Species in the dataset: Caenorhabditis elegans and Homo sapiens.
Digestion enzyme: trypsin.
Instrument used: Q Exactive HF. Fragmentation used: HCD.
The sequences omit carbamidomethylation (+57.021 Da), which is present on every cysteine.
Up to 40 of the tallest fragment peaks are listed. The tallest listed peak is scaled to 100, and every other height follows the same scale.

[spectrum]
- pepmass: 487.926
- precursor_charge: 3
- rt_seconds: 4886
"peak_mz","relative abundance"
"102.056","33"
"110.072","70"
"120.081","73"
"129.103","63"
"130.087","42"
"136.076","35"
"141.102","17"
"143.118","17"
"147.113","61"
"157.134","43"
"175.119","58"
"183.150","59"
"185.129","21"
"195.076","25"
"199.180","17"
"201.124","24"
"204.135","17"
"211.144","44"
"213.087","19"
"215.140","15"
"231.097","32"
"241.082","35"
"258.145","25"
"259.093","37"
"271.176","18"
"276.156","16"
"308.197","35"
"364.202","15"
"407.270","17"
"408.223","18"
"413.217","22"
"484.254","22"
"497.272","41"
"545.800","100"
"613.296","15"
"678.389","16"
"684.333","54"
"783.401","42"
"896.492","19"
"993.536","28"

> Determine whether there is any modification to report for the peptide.
No.

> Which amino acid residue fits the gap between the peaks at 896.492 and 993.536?
Subtraction gives 97.044, which matches the residue mass of proline (P) (97.053).

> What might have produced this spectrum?
EEIPPLVAEAHEK
Assignment confidence: near certain

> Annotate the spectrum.
y10++ at 545.800, Imm-H at 110.072, y1-H2O at 129.103, y1 at 147.113, int. IP-CO at 183.150, y6 at 684.333, int. IP at 211.144, y7 at 783.401, y1-NH3 at 130.087, y9++ at 497.272, b2 at 259.093, b2-H2O at 241.082, int. IPP at 308.197, a1 at 102.056, a2 at 231.097, y9 at 993.536, y2-H2O at 258.145, y4 at 484.254, y3 at 413.217, y8 at 896.492, y2 at 276.156, y5 at 613.296, y10+++ at 364.202